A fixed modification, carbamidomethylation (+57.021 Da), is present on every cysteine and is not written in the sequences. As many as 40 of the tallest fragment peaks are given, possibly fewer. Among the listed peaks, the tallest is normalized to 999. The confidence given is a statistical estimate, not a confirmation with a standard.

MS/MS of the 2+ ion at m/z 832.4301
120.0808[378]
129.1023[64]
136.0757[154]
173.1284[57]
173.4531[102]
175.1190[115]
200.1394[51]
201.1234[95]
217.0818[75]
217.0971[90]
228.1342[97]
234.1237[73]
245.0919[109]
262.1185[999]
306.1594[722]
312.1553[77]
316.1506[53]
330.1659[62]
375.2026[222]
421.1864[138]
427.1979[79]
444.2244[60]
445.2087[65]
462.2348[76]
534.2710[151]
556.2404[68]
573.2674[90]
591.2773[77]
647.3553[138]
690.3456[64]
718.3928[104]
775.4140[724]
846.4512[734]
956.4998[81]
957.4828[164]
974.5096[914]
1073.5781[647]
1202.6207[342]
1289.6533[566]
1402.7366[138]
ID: FNLSEVQAGAILDMR, 0.99
Molecular formula: C72H118N20O23S | Intensity explained: 94% | Bond coverage: 13 of 14 | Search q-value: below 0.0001 | Observed mass: 1662.846 Da | Order taken from the database: F1-N2
Annotated peaks:
y1	175.1190
y2	306.1594
y3	421.1864
y4	534.2710
y5	647.3553
y6	718.3928
y7	775.4140
y8	846.4512
y9	974.5096
y10	1073.5781
y11	1202.6207
y12	1289.6533
y13	1402.7366
b2	262.1185
b3	375.2026
b4	462.2348
b5	591.2773
b6	690.3456
y9-18	956.4998
y9-17	957.4828
b2-17	245.0919
b4-18	444.2244
b4-17	445.2087
b5-18	573.2674
a2	234.1237
internal LS-28	173.1284
internal NL-28	200.1394
internal LS	201.1234
internal SE	217.0818
internal NL	228.1342
internal LSE-18	312.1553
internal SEV	316.1506
internal LSE	330.1659
imm F	120.0808

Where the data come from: Species listed for the study: Sulfurospirillum multivorans and Sulfurospirillum cavolei NBRC 109482. Experimental condition: material: cells; extract: crude extract, short SDS gel cleanup. Digested with trypsin. Recorded with HCD fragmentation (instrument: Orbitrap Fusion).